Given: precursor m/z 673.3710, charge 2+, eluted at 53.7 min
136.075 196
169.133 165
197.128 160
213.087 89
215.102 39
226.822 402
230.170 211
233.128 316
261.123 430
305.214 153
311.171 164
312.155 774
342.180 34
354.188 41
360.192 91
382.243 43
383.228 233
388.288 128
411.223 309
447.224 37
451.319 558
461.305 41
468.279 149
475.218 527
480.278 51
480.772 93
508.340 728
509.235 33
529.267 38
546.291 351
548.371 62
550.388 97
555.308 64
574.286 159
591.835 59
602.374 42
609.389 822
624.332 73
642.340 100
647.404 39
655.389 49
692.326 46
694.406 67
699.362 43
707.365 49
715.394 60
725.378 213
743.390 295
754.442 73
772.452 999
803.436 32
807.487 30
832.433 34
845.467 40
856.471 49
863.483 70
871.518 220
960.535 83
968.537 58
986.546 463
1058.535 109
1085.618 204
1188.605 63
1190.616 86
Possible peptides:
1. YPVDVYTGK(tmtpro) (99%)
PTMs: a TMTpro tag on K9 | Monoisotopic mass: 1344.7250 Da | Bond coverage: 8 of 8 | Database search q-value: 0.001 | Order taken from the database: none
Peaks accounted for: 136.075 = Imm-Y | 169.133 = int PV-CO | 197.128 = int PV | 215.102 = int VD | 233.128 = a2 | 261.123 = b2 | 305.214 = whole tag | 312.155 = int PVD | 342.180 = b3-H2O | 360.192 = b3 | 411.223 = int PVDV | 447.224 = a4 | 451.319 = y1 | 475.218 = b4 | 508.340 = y2 | 546.291 = a5 | 574.286 = b5 | 591.835 = y8++ | 609.389 = y3 | 754.442 = y4-H2O | 772.452 = y4 | 871.518 = y5 | 968.537 = y6-H2O | 986.546 = y6 | 1085.618 = y7

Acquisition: Protein cleavage by trypsin. MS instrument: Orbitrap Fusion Lumos.